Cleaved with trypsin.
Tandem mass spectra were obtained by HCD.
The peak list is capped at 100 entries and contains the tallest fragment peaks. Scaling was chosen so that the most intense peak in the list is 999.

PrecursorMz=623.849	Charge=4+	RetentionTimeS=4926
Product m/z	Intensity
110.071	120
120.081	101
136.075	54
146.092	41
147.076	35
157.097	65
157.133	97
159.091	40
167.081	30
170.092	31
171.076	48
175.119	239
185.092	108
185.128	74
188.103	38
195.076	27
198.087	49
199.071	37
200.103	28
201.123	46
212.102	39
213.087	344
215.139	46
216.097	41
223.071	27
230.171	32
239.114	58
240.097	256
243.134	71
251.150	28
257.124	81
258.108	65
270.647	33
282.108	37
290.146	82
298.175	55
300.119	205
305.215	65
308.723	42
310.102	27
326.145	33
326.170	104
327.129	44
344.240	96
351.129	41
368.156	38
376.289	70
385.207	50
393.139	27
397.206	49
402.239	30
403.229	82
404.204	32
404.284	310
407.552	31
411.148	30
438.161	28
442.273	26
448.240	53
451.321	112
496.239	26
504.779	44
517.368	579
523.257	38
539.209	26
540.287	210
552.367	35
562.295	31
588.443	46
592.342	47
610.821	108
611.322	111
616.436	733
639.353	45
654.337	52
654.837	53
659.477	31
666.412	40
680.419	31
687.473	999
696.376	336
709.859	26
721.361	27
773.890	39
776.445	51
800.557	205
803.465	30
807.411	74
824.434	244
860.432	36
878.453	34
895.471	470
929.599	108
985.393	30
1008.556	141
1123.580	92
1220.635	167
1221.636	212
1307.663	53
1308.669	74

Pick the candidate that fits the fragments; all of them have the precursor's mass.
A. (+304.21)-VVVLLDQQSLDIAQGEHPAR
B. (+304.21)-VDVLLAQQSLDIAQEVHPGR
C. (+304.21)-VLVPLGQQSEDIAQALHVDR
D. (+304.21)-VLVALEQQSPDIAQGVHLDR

Answer: D

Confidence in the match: confident, 99%
Peak identities: 110.071: Imm-H, 157.097: internal-GV, 157.133: internal-AL-CO, 167.081: internal-SP-H2O, 175.119: y1, 185.092: internal-SP, 185.128: internal-AL, 188.103: internal-QS-CO, 198.087: internal-QS-H2O, 200.103: internal-AQ, 213.087: internal-PD, 215.139: internal-LE-CO, 216.097: internal-QS, 240.097: internal-EQ-H2O, 243.134: internal-LE, 251.150: internal-HL, 257.124: internal-QQ, 258.108: internal-EQ, 270.647: y4^2, 282.108: internal-SPD-H2O, 290.146: y2, 300.119: internal-SPD, 305.215: tag ion, 326.170: internal-PDI, 376.289: a1, 397.206: internal-PDIA, 403.229: y3, 404.204: y7-NH3^2, 404.284: b1, 407.552: y11^3, 448.240: y8^2, 504.779: y9^2, 517.368: b2, 523.257: y4-NH3, 540.287: y4, 562.295: y10^2, 588.443: a3, 610.821: y11^2, 611.322: y11^2 isotope, 616.436: b3, 639.353: y5, 654.337: y12^2, 654.837: y12^2 isotope, 659.477: a4, 687.473: b4, 696.376: y6, 709.859: y13-NH3^2, 800.557: b5, 807.411: y7-NH3, 824.434: y7, 878.453: y8-NH3, 895.471: y8, 929.599: b6, 1008.556: y9, 1123.580: y10, 1220.635: y11, 1221.636: y11 isotope, 1307.663: y12, 1308.669: y12 isotope